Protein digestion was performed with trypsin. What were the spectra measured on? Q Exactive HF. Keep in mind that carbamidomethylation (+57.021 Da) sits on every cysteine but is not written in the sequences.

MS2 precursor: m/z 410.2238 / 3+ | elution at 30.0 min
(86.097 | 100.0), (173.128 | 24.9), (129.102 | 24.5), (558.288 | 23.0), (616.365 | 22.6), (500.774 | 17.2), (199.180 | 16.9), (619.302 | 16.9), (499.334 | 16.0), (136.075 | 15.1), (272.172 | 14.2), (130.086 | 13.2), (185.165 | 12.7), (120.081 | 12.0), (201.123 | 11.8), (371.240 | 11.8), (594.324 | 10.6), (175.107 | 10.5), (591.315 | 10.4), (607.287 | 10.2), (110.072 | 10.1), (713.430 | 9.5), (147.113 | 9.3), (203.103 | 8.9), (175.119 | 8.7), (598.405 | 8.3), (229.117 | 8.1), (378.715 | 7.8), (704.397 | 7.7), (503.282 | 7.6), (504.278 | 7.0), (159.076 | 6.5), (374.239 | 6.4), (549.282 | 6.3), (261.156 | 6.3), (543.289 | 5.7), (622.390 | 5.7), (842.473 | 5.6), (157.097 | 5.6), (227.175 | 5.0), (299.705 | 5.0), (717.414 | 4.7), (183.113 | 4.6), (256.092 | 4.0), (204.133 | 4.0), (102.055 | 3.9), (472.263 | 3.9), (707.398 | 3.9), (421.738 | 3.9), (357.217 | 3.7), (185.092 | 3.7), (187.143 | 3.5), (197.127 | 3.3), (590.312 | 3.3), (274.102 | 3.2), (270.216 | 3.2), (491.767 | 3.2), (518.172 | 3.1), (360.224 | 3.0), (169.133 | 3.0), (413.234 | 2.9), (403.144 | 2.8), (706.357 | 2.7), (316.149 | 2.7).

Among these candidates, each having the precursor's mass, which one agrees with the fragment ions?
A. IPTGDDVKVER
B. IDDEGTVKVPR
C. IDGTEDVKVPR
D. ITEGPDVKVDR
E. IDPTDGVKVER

C - IDGTEDVKVPR.

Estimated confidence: 99%
Matched peaks: y1 +R = 175.119, y2 +P = 272.172, y3 +V = 371.240, y4 +K = 499.334, y5 +V = 598.405, y5^2 = 299.705, y6 +D = 713.430, y6^2 = 357.217, y7 +E = 842.473, y7^2 = 421.738, y8^2 +T = 472.263, y9^2 +G = 500.774, y10^2 +D = 558.288, b2 +ID = 229.117, y9-H2O^2 = 491.767, y10-H2O^2 = 549.282, a2 = 201.123, int GT = 159.076, int VP-CO = 169.133, int VP = 197.127, int DGT-H2O = 256.092, int DGT = 274.102, int DGTE = 403.144, L/I immonium = 86.097, E immonium = 102.055
Likely interfering peptide: TTLELGGK (2+), giving y1 = 147.113, b2 = 203.103, y2 = 204.133, y3 = 261.156, y4 = 374.239, y5 = 503.282, y6 = 616.365, y7 = 717.414